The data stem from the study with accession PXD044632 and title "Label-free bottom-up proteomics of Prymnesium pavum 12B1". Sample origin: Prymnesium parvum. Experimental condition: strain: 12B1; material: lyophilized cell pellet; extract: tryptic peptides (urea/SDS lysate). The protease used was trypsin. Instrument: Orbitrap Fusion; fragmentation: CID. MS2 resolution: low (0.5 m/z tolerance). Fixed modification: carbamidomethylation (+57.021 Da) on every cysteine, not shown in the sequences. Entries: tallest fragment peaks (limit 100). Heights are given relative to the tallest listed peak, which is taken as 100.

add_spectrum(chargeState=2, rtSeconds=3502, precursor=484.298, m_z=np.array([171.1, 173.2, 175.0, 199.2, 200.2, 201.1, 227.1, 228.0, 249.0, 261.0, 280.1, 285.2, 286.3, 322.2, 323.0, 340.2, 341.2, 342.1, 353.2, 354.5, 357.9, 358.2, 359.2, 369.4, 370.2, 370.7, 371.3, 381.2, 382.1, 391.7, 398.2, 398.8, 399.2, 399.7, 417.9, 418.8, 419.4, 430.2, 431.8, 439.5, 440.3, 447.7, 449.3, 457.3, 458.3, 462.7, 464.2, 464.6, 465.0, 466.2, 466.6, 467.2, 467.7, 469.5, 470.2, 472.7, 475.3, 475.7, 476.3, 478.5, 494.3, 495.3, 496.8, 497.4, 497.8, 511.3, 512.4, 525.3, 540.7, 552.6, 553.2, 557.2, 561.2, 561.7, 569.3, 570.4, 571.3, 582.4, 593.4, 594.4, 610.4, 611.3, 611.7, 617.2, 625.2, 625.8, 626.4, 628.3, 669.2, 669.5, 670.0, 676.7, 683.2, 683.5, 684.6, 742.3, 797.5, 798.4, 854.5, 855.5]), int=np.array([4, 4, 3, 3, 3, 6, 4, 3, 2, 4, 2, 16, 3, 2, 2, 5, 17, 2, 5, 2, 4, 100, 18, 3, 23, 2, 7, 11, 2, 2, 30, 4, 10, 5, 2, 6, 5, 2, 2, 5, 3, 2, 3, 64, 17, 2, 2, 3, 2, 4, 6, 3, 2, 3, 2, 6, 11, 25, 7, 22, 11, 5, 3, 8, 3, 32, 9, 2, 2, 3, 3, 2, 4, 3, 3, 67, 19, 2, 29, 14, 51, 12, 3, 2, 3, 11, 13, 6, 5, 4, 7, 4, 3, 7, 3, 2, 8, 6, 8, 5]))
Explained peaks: {"358.2": "y(3)", "570.4": "y(5)", "457.3": "y(4)", "610.4": "b(6)", "511.3": "b(5)", "398.2": "b(4)", "593.4": "b(6)-NH3", "370.2": "a(4)", "571.3": "y(5) 13C", "359.2": "y(3) 13C", "341.2": "y(3)-NH3", "458.3": "y(4) 13C", "285.2": "b(3)", "594.4": "b(6)-NH3 13C", "611.3": "b(6) 13C", "381.2": "b(4)-NH3", "475.3": "parent-H2O(2+)", "494.3": "b(5)-NH3", "512.4": "b(5) 13C", "854.5": "y(8)", "797.5": "y(7)", "683.5": "y(6)", "340.2": "y(3)-H2O", "855.5": "y(8) 13C", "171.1": "b(2)", "440.3": "y(4)-NH3", "684.6": "y(6) 13C", "382.1": "b(4)-NH3 13C"}
Ranked matches:
1. IGNLLVPNK (near certain)
PTMs: none | Molecular formula: C44H78N12O12 | Matched intensity: 65% | Bond coverage: 6 of 8 | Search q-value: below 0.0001 | Taxon: Prymnesium parvum | Observed mass: 966.581 Da | Order not shown by the fragments: P7-K9